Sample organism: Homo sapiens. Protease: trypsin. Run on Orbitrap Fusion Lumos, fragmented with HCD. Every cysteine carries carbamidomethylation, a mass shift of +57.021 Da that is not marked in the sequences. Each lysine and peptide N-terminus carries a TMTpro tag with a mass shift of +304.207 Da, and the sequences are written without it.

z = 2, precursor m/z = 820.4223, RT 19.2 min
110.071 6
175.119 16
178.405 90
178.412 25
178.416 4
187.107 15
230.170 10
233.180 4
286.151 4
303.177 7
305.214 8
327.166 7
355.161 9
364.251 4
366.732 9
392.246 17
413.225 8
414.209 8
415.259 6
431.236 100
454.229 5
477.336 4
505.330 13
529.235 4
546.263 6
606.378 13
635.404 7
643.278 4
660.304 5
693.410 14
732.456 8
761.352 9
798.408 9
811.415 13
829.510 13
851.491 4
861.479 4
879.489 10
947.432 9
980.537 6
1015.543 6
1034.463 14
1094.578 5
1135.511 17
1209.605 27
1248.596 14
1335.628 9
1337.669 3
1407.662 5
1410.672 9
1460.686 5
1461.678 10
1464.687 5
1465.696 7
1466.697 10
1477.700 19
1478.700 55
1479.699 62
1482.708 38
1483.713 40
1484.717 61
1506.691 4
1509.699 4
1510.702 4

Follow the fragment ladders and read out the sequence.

Given a precursor m/z of 820.4223 and a charge of 2+, the neutral mass equals 1638.830 Da.

y series, read from the C-terminus, starting from water plus a proton (19.018):
y1 175.119: +156.101 = R
y ion 303.177: +128.058 = a mass that would fit Q, or A + G
y ion 431.236: +128.059 = Q
y ion 546.263: +115.027 = D
y ion 660.304: +114.041 = N
y ion 761.352: +101.048 = T
y ion 947.432: +186.080 = W
y ion 1034.463: +87.031 = S
y ion 1135.511: +101.048 = T
y ion 1248.596: +113.085 = L/I
Subtracting the last y ion from MH+: 391.24 = S with the terminal +304.21

b-ion ladder, read starting at the N-terminus, from a single proton (1.007):
b1 392.246: +391.239 = S with the terminal +304.21
b2 505.330: +113.084 = L/I
b3 606.378: +101.048 = T
b4 693.410: +87.032 = S
b5 879.489: +186.079 = W
b6 980.537: +101.048 = T
b7 1094.578: +114.041 = N
b8 1209.605: +115.027 = D
b9 1337.669: +128.064 = Q
Last b ion to MH+ minus water: 284.16 = a mass that would fit Q + R

These steps get as far as SLTSWTNDQ<128.058>R, leaving the gaps open. L stands for leucine or isoleucine, which have the same mass.

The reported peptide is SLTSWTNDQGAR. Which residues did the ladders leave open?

128.058 = GA (calculated 128.059)
Its calculated mass is 1638.829 Da, and the precursor gives 1638.830.

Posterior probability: 99%
Assignments: y4 = 431.236; b8 = 1209.605; b1 = 392.246; y10 = 1135.511; y1 = 175.119; b4 = 693.410; y9 = 1034.463; y11 = 1248.596; b3 = 606.378; precursor-H2O 2+ = 811.415; b2 = 505.330; b5 = 879.489; y7 = 761.352; y8 = 947.432; cleaved tag = 305.214; y4-H2O = 413.225; y4-NH3 = 414.209; y3 = 303.177; y5 = 546.263; b6 = 980.537; b7 = 1094.578; y6 = 660.304; b5-H2O = 861.479; a5 = 851.491; a1 = 364.251; y5-NH3 = 529.235; y3-NH3 = 286.151; a2 = 477.336; y6-NH3 = 643.278; b9 = 1337.669